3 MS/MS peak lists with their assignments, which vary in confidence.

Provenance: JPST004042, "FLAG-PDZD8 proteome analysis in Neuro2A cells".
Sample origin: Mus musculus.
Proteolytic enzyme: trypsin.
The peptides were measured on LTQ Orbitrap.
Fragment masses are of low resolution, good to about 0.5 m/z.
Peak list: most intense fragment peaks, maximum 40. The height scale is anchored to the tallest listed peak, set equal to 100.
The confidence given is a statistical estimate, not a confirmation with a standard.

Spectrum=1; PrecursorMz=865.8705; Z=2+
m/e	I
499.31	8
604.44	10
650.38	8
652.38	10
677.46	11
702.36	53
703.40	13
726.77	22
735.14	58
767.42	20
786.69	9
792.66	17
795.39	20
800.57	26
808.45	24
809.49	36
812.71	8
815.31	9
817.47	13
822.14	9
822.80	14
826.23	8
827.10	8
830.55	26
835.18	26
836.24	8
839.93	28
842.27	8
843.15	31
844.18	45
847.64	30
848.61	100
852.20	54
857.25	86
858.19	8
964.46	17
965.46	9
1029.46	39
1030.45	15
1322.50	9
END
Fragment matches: no ion series assigned
Best candidate: unidentified

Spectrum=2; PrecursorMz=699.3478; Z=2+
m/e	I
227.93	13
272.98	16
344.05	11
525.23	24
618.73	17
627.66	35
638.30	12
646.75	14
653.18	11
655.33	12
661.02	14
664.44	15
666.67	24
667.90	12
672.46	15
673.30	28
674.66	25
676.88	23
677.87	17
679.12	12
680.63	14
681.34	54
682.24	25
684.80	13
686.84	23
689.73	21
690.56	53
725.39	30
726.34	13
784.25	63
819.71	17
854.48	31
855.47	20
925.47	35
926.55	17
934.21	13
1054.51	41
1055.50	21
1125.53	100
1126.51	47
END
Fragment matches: no ion series assigned
Best candidate: unassigned

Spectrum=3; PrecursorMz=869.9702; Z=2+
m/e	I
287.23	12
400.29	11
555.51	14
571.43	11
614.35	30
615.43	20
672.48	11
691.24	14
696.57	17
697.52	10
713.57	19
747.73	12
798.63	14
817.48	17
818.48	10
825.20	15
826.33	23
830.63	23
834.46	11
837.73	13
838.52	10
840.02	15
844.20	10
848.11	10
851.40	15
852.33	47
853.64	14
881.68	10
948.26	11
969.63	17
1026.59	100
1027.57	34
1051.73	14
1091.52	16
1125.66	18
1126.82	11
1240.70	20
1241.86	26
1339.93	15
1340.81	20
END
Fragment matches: y4 = 400.29 | y6 +TL = 614.35 | y8 +IA = 798.63 | y14 = 1340.81 | y17++ +TLL = 834.46 | b9 = 826.33 | b12 +DIA = 1125.66 | b14 +TL = 1339.93 | a11 = 1026.59 | b12 isotope = 1126.82
Best candidate: ATLLAPDSGDIATLPAGR (0.55); something else (0.45)